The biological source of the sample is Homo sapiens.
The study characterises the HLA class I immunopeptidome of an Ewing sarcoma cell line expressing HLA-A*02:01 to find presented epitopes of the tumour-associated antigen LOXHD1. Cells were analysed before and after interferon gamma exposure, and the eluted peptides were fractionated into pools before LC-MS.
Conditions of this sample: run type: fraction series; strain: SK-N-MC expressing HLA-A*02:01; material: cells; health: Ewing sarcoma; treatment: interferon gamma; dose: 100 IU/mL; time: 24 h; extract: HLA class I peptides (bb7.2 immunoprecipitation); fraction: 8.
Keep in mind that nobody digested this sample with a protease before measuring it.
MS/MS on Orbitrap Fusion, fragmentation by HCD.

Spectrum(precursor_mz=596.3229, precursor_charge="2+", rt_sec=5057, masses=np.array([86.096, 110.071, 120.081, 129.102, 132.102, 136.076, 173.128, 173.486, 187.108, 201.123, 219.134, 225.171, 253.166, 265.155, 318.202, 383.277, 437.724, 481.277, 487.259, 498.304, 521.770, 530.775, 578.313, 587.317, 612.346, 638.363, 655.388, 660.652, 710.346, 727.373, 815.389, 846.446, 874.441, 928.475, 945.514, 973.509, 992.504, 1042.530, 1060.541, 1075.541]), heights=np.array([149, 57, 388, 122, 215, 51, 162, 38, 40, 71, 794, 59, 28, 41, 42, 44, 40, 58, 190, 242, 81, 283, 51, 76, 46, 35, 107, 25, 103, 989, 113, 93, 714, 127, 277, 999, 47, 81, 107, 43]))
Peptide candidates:
1. RLLDGGDFVSL 99%
Elemental formula: C53H86N14O17; Monoisotopic mass: 1190.6295 Da; Matched intensity: 85%; Bonds covered: 7 of 10; Taxon: Homo sapiens; Observed mass: 1190.631 Da
Peak annotations:
y1: 132.10
y2: 219.13
y3: 318.20
b3: 383.28
b4: 498.30
b6: 612.35
b7: 727.37
b8: 874.44
b8++: 437.72
b9: 973.51
b9++: 487.26
b10: 1060.54
b10++: 530.78
y2-H2O: 201.12
b2-NH3: 253.17
b4-NH3: 481.28
b7-NH3: 710.35
b10-H2O: 1042.53
b10-H2O++: 521.77
a8: 846.45
a9: 945.51
p-H2O++: 587.32
int(VS): 187.11
immonium L/I: 86.10
immonium F: 120.08